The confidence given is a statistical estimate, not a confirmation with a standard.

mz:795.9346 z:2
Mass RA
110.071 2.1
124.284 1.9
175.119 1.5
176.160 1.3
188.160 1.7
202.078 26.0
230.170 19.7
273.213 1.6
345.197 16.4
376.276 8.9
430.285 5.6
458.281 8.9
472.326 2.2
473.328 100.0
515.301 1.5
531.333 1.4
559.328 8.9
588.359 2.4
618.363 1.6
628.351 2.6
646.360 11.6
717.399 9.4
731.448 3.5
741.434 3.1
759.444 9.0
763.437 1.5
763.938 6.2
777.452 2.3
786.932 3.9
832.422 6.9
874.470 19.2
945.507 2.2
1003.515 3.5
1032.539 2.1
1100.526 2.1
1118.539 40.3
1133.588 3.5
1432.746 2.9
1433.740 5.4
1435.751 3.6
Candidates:
1. (tmt)-DITSLN(deam)EDPK(tmt)	tentative
2. (tmt)-DLTSLN(deam)EDPK(tmt)	tentative
Leucine and isoleucine cannot be told apart here.
Fragment assignments under the best match: y1+ = 376.276; y2+ = 473.328; y3+ = 588.359; y4+ = 717.399; y5+ = 832.422; y6+ = 945.507; y7+ = 1032.539; y8+ = 1133.588; b1+ = 345.197; b2+ = 458.281; b3+ = 559.328; b4+ = 646.360; b5+ = 759.444; b6+ = 874.470; b7+ = 1003.515; b8+ = 1118.539; b4-H2O+ = 628.351; b5-H2O+ = 741.434; b8-H2O+ = 1100.526; a2+ = 430.285; a3+ = 531.333; a4+ = 618.363; a5+ = 731.448; precursor-H2O++ = 786.932; tag ion = 230.170

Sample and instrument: Sample organism: Chryseobacterium sp. P567. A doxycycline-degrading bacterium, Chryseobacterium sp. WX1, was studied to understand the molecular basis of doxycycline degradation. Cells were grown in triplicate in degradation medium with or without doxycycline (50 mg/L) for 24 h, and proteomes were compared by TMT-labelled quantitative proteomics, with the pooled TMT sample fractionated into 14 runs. Recorded for this sample: strain: WX1; material: cells; time: 24 h; medium: doxycycline degradation medium. Protease: trypsin. MS/MS on Orbitrap Exploris 480, fragmentation by HCD.